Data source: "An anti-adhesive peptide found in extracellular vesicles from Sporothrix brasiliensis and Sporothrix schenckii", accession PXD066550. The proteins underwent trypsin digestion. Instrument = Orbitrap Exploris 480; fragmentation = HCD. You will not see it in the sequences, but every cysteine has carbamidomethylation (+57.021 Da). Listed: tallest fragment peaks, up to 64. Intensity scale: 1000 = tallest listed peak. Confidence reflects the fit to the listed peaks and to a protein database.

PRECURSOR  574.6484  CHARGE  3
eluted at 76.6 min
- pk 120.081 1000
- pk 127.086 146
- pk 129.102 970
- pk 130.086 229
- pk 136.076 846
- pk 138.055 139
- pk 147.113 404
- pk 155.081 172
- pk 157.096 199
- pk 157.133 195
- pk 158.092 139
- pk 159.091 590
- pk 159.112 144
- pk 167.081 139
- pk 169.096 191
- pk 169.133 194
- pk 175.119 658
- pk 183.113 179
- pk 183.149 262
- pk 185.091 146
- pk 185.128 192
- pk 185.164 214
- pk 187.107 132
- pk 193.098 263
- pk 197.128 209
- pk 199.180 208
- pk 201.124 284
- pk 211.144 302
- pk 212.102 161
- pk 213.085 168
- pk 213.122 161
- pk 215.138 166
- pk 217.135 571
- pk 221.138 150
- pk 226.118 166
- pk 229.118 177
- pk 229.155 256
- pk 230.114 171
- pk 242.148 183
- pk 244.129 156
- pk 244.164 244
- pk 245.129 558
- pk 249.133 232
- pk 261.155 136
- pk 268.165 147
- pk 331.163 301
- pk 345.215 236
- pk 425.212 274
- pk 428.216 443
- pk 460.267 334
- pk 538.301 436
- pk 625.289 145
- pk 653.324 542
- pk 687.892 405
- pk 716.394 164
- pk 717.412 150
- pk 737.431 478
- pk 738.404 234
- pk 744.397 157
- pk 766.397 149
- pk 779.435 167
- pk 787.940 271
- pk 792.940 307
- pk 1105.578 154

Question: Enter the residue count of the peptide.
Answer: Residue count: 14.

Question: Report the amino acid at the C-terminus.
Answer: Arginine (R).

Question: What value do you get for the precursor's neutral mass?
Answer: 1720.923 Da; that is (m/z − 1.00728) times 3.

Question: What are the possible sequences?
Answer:
1. M(ox)TVLRPELIDIYSR	confident, 99%

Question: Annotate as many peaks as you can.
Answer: [(136.076, "Y immonium"), (158.092, "y1-NH3"), (175.119, "y1"), (185.091, "b2-CH4SO"), (425.212, "y3"), (538.301, "y4"), (653.324, "y5"), (687.892, "y11^2"), (737.431, "y12^2"), (766.397, "y6"), (779.435, "y13-NH3^2"), (787.940, "y13^2"), (1105.578, "y9")]

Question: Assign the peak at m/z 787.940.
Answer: Ion y13^2 is the peak at m/z 787.940: the last 13 residues (TVLRPELIDIYSR), charge 2+.

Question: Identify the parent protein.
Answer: Clustered mitochondria protein homolog (CLU1, A0ABP0AQP9, Sporothrix eucalyptigena), residues 588 to 601.